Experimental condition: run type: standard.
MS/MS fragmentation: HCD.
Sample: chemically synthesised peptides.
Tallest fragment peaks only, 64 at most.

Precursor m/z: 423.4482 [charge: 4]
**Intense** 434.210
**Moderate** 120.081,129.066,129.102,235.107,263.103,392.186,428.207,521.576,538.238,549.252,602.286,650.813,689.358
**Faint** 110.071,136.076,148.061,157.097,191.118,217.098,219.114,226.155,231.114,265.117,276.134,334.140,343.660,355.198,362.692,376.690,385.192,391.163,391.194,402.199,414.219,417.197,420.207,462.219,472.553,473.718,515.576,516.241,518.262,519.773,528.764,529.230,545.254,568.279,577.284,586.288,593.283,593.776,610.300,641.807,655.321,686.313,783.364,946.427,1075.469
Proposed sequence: GAFDPKEYPHSAKDE
Match probability: 99%
Modifications: none | Chemical formula: C75H107N19O26 | Monoisotopic mass: 1689.7635 Da | Precursor error: +0.1 ppm | Cleavages seen: 12 of 14 | Precursor neutral mass: 1689.764 Da
Labelled peaks: 148.06: y1 +E, 462.22: y4 +AKD, 549.25: y5 +S, 686.31: y6 +H, 343.66: y6++, 783.36: y7 +P, 392.19: y7++, 946.43: y8 +Y, 473.72: y8++, 1075.47: y9 +E, 538.24: y9++, 602.29: y10++ +K, 472.55: y12+++ +DP, 521.58: y13+++ +F, 545.25: y14+++ +A, 129.07: b2 +GA, 276.13: b3 +F, 391.16: b4 +D, 529.23: y9-H2O++, 593.28: y10-H2O++, 593.78: y10-NH3++, 191.12: int. AF-CO, 219.11: int. AF, 226.16: int. PK, 235.11: int. FD-CO, 263.10: int. FD, 334.14: int. AFD, 355.20: int. PKE, 402.20: int. SAKD, 518.26: int. PKEY, 110.07: imm(H), 120.08: imm(F), 136.08: imm(Y)